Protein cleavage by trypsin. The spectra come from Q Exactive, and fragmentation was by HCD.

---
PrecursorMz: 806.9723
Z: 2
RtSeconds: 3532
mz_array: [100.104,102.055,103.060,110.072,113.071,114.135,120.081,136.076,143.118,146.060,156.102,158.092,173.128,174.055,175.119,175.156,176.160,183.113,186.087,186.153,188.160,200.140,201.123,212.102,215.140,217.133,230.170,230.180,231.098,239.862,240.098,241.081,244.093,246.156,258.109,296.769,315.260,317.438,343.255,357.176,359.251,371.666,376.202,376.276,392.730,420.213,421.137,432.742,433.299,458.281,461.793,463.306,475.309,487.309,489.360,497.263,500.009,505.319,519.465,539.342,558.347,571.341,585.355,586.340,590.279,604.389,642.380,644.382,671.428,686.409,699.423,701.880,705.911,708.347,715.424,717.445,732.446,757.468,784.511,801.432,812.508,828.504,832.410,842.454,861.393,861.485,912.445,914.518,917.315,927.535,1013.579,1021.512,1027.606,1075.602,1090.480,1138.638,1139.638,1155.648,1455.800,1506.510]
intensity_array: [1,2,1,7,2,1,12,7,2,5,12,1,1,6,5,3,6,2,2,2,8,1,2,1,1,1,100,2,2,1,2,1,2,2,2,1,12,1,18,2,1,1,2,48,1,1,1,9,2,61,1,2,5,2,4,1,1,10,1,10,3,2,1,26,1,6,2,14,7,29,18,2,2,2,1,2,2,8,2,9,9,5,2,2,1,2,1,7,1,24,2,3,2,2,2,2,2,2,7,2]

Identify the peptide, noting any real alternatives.
[TMT6plex]-LDQLIDFYK[TMT6plex]
Posterior probability: 99%

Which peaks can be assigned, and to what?
imm F	120.081
imm Y	136.076
whole tag	230.170
int. DQ	244.093
a1	315.260
b1	343.255
int. DQL	357.176
y1-NH3	359.251
y1	376.276
b2	458.281
y2	539.342
a3	558.347
b3	586.340
a4	671.428
y3	686.409
b4	699.423
a5	784.511
y4	801.432
b5	812.508
y5	914.518
b6	927.535
y6	1027.606
y7-NH3	1138.638
y7-NH3 iso1	1139.638

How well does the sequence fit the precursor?
Against the calculated m/z of 806.9712, the error is +1.4 ppm.

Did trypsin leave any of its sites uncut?
None present.